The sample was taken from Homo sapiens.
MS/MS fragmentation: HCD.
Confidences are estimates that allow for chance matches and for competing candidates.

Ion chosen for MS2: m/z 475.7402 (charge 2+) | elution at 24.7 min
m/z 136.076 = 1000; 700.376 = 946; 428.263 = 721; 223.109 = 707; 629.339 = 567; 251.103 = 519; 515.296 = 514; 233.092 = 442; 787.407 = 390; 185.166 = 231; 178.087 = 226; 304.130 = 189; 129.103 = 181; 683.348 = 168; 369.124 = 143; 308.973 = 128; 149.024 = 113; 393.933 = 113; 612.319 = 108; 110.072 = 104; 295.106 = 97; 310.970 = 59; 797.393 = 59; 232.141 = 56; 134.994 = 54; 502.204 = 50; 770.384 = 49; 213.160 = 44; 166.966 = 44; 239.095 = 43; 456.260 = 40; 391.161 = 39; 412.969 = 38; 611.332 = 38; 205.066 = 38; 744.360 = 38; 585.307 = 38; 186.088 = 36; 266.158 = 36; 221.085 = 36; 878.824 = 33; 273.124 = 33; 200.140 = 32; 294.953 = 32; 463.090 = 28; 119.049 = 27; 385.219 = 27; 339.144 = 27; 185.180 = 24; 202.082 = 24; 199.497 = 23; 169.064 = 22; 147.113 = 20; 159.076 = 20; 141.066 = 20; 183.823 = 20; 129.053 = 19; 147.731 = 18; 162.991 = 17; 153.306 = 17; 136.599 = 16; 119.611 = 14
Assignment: YSANSPVGR
Match confidence: 0.99
Elemental formula: C40H63N13O14; Calculated mass: 949.4617 Da; Precursor error: +4.3 ppm; Intensity explained: 72%; Bonds covered: 6 of 8; Protein: Pancreatic adenocarcinoma up-regulated factor (ZG16B, Q96DA0); Position in protein: 164-172; Precursor neutral mass: 949.466 Da; Stretches of unproven order: P6-V7, G8-R9
Peak annotations: 136.076 [imm Y]; 700.376 [y7]; 428.263 [y4]; 223.109 [a2]; 629.339 [y6]; 251.103 [b2]; 515.296 [y5]; 233.092 [b2-H2O]; 787.407 [y8]; 304.130 [b3-H2O]; 683.348 [y7-NH3]; 232.141 [y2]; 770.384 [y8-NH3]; 611.332 [y6-H2O]; 186.088 [int(AN)]; 202.082 [int(NS)]; 159.076 [int(SA)]; 141.066 [int(SA-H2O)]